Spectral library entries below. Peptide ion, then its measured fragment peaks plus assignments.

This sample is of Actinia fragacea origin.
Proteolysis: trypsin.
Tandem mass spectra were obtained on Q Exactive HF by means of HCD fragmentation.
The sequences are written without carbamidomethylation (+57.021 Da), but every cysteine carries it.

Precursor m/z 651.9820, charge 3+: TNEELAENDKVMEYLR
101.071, 120
102.056, 193 (immonium E)
110.072, 126
120.081, 557
129.066, 231
129.103, 486
133.043, 179
136.076, 239 (immonium Y)
143.118, 524
147.113, 144
157.097, 94
157.134, 100
159.092, 77
166.087, 204
169.134, 86
171.077, 119
171.113, 352
171.149, 86
173.092, 78
173.129, 118
175.119, 229 (y1+)
178.065, 162
181.061, 122
185.092, 97
185.129, 120
187.108, 999
198.088, 82 (b2-H2O+)
199.072, 164 (b2-NH3+)
199.181, 80
201.088, 91
201.124, 178
203.103, 71
210.170, 136
211.144, 82
215.140, 98
216.098, 554 (b2+)
227.103, 96
229.119, 91
231.098, 108
233.128, 75
243.134, 105
244.094, 130
244.166, 270
251.103, 153
259.093, 131
263.139, 214
279.098, 76
289.096, 91
314.150, 75
325.187, 134
328.114, 161 (b3-NH3+)
331.170, 237
332.161, 110
345.141, 136 (b3+)
345.166, 123
358.209, 98
390.166, 93
401.709, 162
404.124, 165
429.161, 105
451.267, 124 (y3+)
457.157, 73 (b4-NH3+)
493.204, 218
500.269, 74
568.346, 361
580.308, 158 (y4+)
584.295, 132 (y9++)
606.290, 305
629.349, 81
639.382, 191
639.810, 84 (y10-H2O++)
640.312, 98 (y10-H2O++ isotope)
648.829, 201
662.833, 261
684.335, 475 (y11++)
689.321, 121
711.349, 442 (y5+)
740.876, 288 (y12++)
768.424, 126
796.396, 90 (y13-H2O++)
797.392, 95
802.400, 99
804.434, 74
805.396, 151 (y13++)
810.417, 302 (y6+)
860.911, 76 (y14-H2O++)
869.475, 194
869.918, 167 (y14++)
870.402, 114
892.483, 198
897.542, 98
938.514, 167 (y7+)
946.509, 95
982.551, 75
988.537, 111
1053.535, 80 (y8+)
1167.584, 158 (y9+)
1291.761, 134
1296.631, 105 (y10+)
1324.655, 126
Probability: 99%